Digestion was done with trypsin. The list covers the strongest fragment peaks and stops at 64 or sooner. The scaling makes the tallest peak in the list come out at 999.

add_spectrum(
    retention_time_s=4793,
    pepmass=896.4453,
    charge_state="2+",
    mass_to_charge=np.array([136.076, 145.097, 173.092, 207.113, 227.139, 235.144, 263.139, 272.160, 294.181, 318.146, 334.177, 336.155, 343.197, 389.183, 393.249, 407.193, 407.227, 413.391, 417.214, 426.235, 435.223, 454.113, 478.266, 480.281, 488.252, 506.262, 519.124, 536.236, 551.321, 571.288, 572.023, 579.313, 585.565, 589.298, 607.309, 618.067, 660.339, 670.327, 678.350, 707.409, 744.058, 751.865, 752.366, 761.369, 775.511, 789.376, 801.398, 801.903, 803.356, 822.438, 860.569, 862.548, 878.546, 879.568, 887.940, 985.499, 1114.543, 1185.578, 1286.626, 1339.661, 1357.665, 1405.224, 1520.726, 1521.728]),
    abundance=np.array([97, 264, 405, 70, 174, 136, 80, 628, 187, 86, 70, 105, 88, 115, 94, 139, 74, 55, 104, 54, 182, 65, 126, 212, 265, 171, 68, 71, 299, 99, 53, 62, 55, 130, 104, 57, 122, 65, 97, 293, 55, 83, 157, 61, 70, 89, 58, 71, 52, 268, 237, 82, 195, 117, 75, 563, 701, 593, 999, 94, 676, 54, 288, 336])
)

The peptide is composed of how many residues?
The peptide has 17 residues.

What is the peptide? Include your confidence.
TAVYATAEYDGVASVFK
Conf.: 0.99

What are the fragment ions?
{"immonium Y": 136.076, "a2": 145.097, "b2": 173.092, "int. VY-CO": 235.144, "int. VY": 263.139, "b3": 272.160, "y2": 294.181, "int. YAT-H2O": 318.146, "int. AVY": 334.177, "int. YAT": 336.155, "y3": 393.249, "int. YATA": 407.193, "a4": 407.227, "b4-H2O": 417.214, "b4": 435.223, "a5": 478.266, "y4": 480.281, "b5-H2O": 488.252, "b5": 506.262, "y5": 551.321, "a6": 579.313, "b6-H2O": 589.298, "b6": 607.309, "b7-H2O": 660.339, "y13-H2O^2+": 670.327, "b7": 678.350, "y7": 707.409, "y14-H2O^2+": 751.865, "b8-H2O": 789.376, "y15-H2O^2+": 801.398, "y15-H2O^2+ isotope": 801.903, "y8": 822.438, "y9": 985.499, "y10": 1114.543, "y11": 1185.578, "y12": 1286.626, "y13-H2O": 1339.661, "y13": 1357.665, "y14": 1520.726, "y14 isotope": 1521.728}